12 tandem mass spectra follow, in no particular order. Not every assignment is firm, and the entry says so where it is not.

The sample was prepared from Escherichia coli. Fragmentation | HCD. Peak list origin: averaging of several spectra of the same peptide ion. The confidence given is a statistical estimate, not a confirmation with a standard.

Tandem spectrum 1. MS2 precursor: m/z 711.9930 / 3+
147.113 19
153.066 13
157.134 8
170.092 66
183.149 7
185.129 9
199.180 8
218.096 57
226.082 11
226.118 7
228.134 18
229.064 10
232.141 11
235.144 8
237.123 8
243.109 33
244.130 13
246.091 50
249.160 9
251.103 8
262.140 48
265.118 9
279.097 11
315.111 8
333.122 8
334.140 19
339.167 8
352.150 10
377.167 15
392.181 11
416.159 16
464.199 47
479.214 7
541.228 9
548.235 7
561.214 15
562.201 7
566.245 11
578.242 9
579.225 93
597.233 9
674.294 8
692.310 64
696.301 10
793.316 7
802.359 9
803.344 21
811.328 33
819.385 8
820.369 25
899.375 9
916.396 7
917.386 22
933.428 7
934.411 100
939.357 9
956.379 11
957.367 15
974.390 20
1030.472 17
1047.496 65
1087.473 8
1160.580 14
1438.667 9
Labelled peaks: 147.113 (y1 +K); 262.140 (y2 +N[Deamidated]); 377.167 (y3 +D); 464.199 (y4 +S); 579.225 (y5 +D); 692.310 (y6 +I); 820.369 (y7 +Q); 934.411 (y8 +N); 1047.496 (y9 +I); 1160.580 (y10 +I); 1438.667 (y12 +DY); 246.091 (b2 +NM); 333.122 (b3 +S); 597.233 (b5 +TY); 696.301 (b6 +V); 811.328 (b7 +D); 974.390 (b8 +Y); 1087.473 (b9 +I); 244.130 (y2-H2O); 561.214 (y5-H2O); 562.201 (y5-NH3); 674.294 (y6-H2O); 802.359 (y7-H2O); 803.344 (y7-NH3); 916.396 (y8-H2O); 917.386 (y8-NH3); 1030.472 (y9-NH3); 229.064 (b2-NH3); 315.111 (b3-H2O); 416.159 (b4-H2O); 793.316 (b7-H2O); 956.379 (b8-H2O); 957.367 (b8-NH3); 218.096 (a2); 228.134 (internal IN); 237.123 (internal TY-CO); 243.109 (internal NQ); 251.103 (internal DY-CO); 265.118 (internal TY); 279.097 (internal DY); 334.140 (internal STY-H2O); 352.150 (internal STY); 392.181 (internal DYI); 479.214 (internal TYVD); 541.228 (internal YVDY)
Candidate: NMSTYVDYIINQIDSDN[Deamidated]K
ID confidence: 99%
Runners-up: n/a

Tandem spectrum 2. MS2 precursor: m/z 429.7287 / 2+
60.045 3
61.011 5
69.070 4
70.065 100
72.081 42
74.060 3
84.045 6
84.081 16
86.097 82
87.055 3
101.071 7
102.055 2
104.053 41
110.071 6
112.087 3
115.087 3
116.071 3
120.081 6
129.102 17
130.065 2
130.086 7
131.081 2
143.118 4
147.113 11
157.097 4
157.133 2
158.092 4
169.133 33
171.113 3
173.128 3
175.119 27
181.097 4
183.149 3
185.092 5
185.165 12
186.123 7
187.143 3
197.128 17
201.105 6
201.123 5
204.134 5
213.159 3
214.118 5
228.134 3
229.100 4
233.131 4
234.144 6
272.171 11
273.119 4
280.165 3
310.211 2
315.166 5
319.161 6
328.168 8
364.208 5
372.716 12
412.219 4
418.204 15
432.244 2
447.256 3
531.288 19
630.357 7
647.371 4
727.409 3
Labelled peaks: 175.119 (y1 +R); 418.204 (y4 +GAD); 531.288 (y5 +L); 630.357 (y6 +V); 727.409 (y7 +P); 364.208 (y7^2); 229.100 (b2 +MP); 328.168 (b3 +V); 158.092 (y1-NH3); 273.119 (y2-NH3); 201.105 (a2); 143.118 (internal LG-CO); 169.133 (internal PV-CO); 171.113 (internal LG); 185.165 (internal VL-CO); 197.128 (internal PV); 213.159 (internal VL); 310.211 (internal PVL); 70.065 (immonium P); 72.081 (immonium V); 86.097 (immonium L/I); 104.053 (immonium M); 112.087 (immonium R-NH3)
Candidate: MPVLGADR
ID confidence: 99%
Runners-up: n/a

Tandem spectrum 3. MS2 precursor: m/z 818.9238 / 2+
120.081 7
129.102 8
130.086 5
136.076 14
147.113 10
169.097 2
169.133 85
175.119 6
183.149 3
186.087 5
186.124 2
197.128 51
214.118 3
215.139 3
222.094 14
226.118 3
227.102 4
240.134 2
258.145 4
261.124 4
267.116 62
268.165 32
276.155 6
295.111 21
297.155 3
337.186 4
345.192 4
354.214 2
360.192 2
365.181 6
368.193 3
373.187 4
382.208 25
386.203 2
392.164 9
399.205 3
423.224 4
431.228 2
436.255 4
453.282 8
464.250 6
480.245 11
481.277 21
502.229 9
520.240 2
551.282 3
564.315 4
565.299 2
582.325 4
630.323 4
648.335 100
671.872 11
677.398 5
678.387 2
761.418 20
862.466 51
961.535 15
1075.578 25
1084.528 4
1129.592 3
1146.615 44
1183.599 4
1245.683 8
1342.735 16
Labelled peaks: 147.113 (y1 +K); 276.155 (y2 +E); 423.224 (y3 +F); 480.245 (y4 +G); 551.282 (y5 +A); 648.335 (y6 +P); 761.418 (y7 +L); 862.466 (y8 +T); 961.535 (y9 +V); 1075.578 (y10 +N); 1146.615 (y11 +A); 1245.683 (y12 +V); 1342.735 (y13 +P); 671.872 (y13^2); 295.111 (b2 +MY); 392.164 (b3 +P); 129.102 (y1-H2O); 130.086 (y1-NH3); 258.145 (y2-H2O); 630.323 (y6-H2O); 1129.592 (y11-NH3); 565.299 (y11-NH3^2); 267.116 (a2); 169.097 (internal PA); 169.133 (internal PV-CO); 186.087 (internal AN); 186.124 (internal NV-CO); 197.128 (internal PV); 214.118 (internal NV); 215.139 (internal TL); 226.118 (internal PAG); 261.124 (internal YP); 268.165 (internal PVA); 360.192 (internal YPV); 373.187 (internal PAGF); 382.208 (internal PVAN); 386.203 (internal ANVT); 431.228 (internal YPVA); 481.277 (internal PVANV); 502.229 (internal PAGFE); 582.325 (internal PVANVT); 120.081 (immonium F); 136.076 (immonium Y)
Candidate: MYPVANVTLPAGFEK
ID confidence: 99%
Runners-up: n/a

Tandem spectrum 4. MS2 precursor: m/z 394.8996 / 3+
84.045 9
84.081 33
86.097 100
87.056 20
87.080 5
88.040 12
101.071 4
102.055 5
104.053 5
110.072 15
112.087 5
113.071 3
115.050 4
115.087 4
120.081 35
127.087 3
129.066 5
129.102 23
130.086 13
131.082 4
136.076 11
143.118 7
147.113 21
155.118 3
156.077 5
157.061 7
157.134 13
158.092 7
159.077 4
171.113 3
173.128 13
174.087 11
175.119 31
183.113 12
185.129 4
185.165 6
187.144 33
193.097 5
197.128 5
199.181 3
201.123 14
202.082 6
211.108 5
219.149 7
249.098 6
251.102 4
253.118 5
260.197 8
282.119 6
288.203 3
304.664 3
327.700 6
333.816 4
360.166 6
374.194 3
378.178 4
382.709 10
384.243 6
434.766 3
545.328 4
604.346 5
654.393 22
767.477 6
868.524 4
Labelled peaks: 147.113 (y1 +K); 260.197 (y2 +L); 187.144 (y3^2 +I); 654.393 (y6 +GSH); 327.700 (y6^2); 767.477 (y7 +L); 384.243 (y7^2); 868.524 (y8 +T); 434.766 (y8^2); 202.082 (b2 +NS); 129.102 (y1-H2O); 130.086 (y1-NH3); 87.056 (a1); 174.087 (a2); 143.118 (internal LG-CO); 171.113 (internal LG); 173.128 (internal SL-CO); 183.113 (internal SL-H2O); 201.123 (internal SL); 282.119 (internal GSH); 84.081 (immonium K-NH3); 86.097 (immonium L/I); 110.072 (immonium H)
Candidate: NSLTLGSHILK
ID confidence: 99%
Runners-up: n/a

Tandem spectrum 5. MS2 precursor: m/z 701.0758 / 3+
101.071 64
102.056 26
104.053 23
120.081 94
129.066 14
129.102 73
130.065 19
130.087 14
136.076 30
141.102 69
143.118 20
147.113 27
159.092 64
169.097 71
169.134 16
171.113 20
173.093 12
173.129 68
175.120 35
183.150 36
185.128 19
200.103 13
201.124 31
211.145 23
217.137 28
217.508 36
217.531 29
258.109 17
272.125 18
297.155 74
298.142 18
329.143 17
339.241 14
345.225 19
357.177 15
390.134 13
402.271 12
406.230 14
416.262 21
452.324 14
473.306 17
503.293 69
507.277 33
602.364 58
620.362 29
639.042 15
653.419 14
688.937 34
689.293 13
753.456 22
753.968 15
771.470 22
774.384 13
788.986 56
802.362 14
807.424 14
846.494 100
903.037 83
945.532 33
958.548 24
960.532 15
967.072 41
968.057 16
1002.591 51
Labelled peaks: 175.120 (y1 +R); 653.419 (y11^2); 688.937 (y12^2 +A); 753.456 (y13^2 +E); 788.986 (y14^2 +A); 846.494 (y15^2 +D); 903.037 (y16^2 +L); 602.364 (y16^3); 967.072 (y17^2 +Q); 1002.591 (y18^2 +A); 169.097 (b2 +PA); 297.155 (b3 +Q); 958.548 (y17-NH3^2); 141.102 (a2); 272.125 (internal AEA); 357.177 (internal QLD); 101.071 (immonium Q); 102.056 (immonium E); 753.968 (y13^2 M+1)
Candidate: PAQLDAEALINLLRPLTPR
ID confidence: 99%
Runners-up: n/a

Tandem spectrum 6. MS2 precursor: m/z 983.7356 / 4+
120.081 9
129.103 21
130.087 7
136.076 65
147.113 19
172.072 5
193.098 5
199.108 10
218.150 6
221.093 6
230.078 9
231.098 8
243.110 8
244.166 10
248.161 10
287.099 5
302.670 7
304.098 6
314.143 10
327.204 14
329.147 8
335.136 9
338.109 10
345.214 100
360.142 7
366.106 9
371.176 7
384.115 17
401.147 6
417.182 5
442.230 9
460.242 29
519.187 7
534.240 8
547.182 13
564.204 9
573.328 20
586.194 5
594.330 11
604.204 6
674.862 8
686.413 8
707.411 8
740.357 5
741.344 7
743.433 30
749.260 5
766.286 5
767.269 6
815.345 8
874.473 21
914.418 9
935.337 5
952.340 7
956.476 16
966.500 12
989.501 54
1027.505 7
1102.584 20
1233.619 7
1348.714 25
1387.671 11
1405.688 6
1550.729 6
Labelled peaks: 147.113 (y1 +K); 594.330 (y5); 707.411 (y6 +I); 1348.714 (y12); 674.862 (y12^2); 243.110 (b2 +NQ); 314.143 (b3 +A); 815.345 (b9); 914.418 (b10 +V); 1027.505 (b11 +I); 129.103 (y1-H2O); 130.087 (y1-NH3); 327.204 (internal NVI); 120.081 (immonium F); 136.076 (immonium Y)
Candidate: NQAAAMGGNVIYGISSPSQGM[Oxidation]LSSFVPTDSQIIGQVYK
ID confidence: 60%
Runners-up: n/a

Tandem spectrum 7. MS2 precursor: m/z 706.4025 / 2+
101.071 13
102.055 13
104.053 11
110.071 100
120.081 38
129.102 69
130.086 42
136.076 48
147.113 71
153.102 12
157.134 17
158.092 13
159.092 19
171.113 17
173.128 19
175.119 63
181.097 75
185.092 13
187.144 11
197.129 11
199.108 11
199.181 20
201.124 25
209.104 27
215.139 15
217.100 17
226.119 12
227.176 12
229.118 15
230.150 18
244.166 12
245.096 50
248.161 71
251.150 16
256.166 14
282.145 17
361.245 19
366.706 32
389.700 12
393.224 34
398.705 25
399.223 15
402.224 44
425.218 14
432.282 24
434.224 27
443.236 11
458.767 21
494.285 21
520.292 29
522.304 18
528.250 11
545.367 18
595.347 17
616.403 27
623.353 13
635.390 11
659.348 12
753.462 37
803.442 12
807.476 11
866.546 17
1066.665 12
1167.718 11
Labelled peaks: 147.113 (y1 +K); 248.161 (y2 +T); 361.245 (y3 +L); 432.282 (y4 +A); 545.367 (y5 +L); 616.403 (y6 +A); 753.462 (y7 +H); 866.546 (y8 +I); 1066.665 (y10 +SL); 1167.718 (y11 +T); 245.096 (b2 +M[Oxidation]P); 659.348 (b6); 398.705 (b7^2 +H); 434.224 (b8^2 +A); 129.102 (y1-H2O); 130.086 (y1-NH3); 230.150 (y2-H2O); 181.097 (b2-CH4SO); 282.145 (b3-CH4SO); 528.250 (b5-H2O); 595.347 (b6-CH4SO); 389.700 (b7-H2O^2); 803.442 (b8-CH4SO); 425.218 (b8-H2O^2); 217.100 (a2); 171.113 (internal PT-CO); 173.128 (internal SL-CO); 187.144 (internal LT-CO); 197.129 (internal LT-H2O); 199.108 (internal PT); 199.181 (internal LI-CO); 201.124 (internal SL); 209.104 (internal HA); 215.139 (internal LT); 227.176 (internal LI); 251.150 (internal IH); 256.166 (internal ALA); 393.224 (internal HALA); 399.223 (internal PTSL); 104.053 (immonium M); 110.071 (immonium H)
Candidate: M[Oxidation]PTSLIHALALTK
ID confidence: 99%
Runners-up: n/a

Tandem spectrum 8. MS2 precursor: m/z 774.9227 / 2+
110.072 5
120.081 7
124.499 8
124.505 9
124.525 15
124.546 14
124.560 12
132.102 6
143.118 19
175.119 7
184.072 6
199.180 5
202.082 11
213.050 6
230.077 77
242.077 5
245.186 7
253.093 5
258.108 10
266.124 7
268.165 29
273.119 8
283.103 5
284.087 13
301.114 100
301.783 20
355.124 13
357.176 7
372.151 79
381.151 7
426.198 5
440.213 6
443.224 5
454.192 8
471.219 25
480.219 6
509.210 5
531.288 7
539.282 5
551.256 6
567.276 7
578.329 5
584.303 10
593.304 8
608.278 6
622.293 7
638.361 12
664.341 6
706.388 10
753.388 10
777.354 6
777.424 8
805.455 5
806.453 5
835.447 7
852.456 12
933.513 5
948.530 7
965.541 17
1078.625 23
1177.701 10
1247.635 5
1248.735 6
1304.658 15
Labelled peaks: 132.102 (y1 +L); 245.186 (y2 +L); 638.361 (y6); 753.388 (y7 +D); 852.456 (y8 +V); 965.541 (y9 +L); 1078.625 (y10 +L); 1177.701 (y11 +V); 1248.735 (y12 +A); 230.077 (b2 +ND); 301.114 (b3 +A); 372.151 (b4 +A); 471.219 (b5 +V); 584.303 (b6 +L); 1247.635 (b12); 1304.658 (b13 +G); 213.050 (b2-NH3); 283.103 (b3-H2O); 284.087 (b3-NH3); 355.124 (b4-NH3); 454.192 (b5-NH3); 567.276 (b6-NH3); 202.082 (a2); 273.119 (a3); 443.224 (a5); 253.093 (internal DH); 258.108 (internal DAA); 266.124 (internal HQ); 357.176 (internal DAAV); 381.151 (internal DHQ); 480.219 (internal VDHQ); 110.072 (immonium H)
Candidate: NDAAVLLVDHQAGLL
ID confidence: 99%
Runners-up: n/a

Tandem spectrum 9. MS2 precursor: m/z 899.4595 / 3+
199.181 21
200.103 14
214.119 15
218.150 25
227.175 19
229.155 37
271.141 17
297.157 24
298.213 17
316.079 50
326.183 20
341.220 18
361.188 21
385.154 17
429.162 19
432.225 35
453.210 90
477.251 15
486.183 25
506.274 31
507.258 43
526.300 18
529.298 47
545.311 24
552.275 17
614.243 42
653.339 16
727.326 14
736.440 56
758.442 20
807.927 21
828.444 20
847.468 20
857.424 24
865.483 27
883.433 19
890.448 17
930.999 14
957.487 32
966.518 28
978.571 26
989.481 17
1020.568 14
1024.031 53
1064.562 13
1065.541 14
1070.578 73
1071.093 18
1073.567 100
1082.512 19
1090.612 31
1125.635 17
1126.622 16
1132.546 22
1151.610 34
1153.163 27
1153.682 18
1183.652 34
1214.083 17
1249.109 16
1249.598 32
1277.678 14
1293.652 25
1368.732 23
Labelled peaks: 326.183 (y3 +GLH); 526.300 (y5 +TV); 736.440 (y7 +PI); 865.483 (y8 +E); 978.571 (y9 +I); 1125.635 (y10 +F); 1368.732 (y13 +DGA); 214.119 (b2 +NV); 361.188 (b3 +F); 432.225 (b4 +A); 545.311 (b5 +L); 989.481 (b9); 847.468 (y8-H2O); 1126.622 (y10 M+1)
Candidate: NVFALPTDMPIEDGAFIEPITVGLH
ID confidence: 99%
Runners-up: n/a

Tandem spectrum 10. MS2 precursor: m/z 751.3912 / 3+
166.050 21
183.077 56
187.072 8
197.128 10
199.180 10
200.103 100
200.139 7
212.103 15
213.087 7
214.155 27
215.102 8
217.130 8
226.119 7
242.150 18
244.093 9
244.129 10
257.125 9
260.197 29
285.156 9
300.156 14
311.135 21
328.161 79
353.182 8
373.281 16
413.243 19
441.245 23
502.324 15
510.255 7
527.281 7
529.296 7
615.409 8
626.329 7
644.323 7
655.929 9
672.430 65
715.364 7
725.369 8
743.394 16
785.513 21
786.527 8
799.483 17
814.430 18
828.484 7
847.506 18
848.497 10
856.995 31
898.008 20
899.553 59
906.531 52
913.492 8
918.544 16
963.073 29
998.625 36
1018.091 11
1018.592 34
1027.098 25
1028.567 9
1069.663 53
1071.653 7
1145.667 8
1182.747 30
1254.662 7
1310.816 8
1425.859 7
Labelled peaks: 828.484 (y9); 899.553 (y10 +A); 898.008 (y18^2); 212.103 (b2 +NP)
Candidate: NPDMPADELEKLANAVGIGAVK
ID confidence: 60%
Runners-up: n/a

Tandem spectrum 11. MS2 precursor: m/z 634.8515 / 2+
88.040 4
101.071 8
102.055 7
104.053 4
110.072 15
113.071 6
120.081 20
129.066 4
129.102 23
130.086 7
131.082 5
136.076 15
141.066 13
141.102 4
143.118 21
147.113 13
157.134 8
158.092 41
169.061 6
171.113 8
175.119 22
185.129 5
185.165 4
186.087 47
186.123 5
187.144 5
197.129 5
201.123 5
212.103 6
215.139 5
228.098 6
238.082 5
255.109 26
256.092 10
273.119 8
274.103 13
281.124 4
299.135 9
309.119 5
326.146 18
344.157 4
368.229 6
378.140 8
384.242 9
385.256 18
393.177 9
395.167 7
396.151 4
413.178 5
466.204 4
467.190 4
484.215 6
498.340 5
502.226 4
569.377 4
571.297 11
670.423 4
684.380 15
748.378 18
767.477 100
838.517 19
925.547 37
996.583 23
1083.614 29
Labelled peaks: 175.119 (y1 +R); 385.256 (y3 +PL); 498.340 (y4 +L); 569.377 (y5 +A); 670.423 (y6 +T); 767.477 (y7 +P); 384.242 (y7^2); 838.517 (y8 +A); 925.547 (y9 +S); 996.583 (y10 +A); 1083.614 (y11 +S); 186.087 (b2 +NA); 273.119 (b3 +S); 344.157 (b4 +A); 502.226 (b6 +SA); 368.229 (y3-NH3); 169.061 (b2-NH3); 255.109 (b3-H2O); 256.092 (b3-NH3); 326.146 (b4-H2O); 413.178 (b5-H2O); 484.215 (b6-H2O); 158.092 (a2); 157.134 (internal AL-CO); 185.129 (internal AL)
Candidate: NASASAPTALPLR
ID confidence: 99%
Runners-up: n/a

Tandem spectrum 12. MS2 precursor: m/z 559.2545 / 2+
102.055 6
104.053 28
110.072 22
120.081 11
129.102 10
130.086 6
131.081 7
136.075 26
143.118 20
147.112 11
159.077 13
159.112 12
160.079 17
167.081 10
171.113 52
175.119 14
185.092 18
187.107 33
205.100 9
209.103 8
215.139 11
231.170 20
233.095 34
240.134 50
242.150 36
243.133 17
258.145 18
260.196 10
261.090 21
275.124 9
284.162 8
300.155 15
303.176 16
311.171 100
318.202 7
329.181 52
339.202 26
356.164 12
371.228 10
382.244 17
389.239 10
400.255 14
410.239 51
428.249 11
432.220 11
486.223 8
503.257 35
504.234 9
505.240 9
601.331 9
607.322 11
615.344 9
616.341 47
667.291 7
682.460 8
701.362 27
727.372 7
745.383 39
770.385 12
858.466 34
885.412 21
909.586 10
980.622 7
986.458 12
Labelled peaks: 175.119 (y1 +R); 607.322 (y5); 770.385 (y6 +Y); 885.412 (y7 +D); 986.458 (y8 +T); 233.095 (b2 +MT); 205.100 (a2); 104.053 (immonium M); 136.075 (immonium Y)
Candidate: MTDYTLSMR
ID confidence: 90%
Runners-up: n/a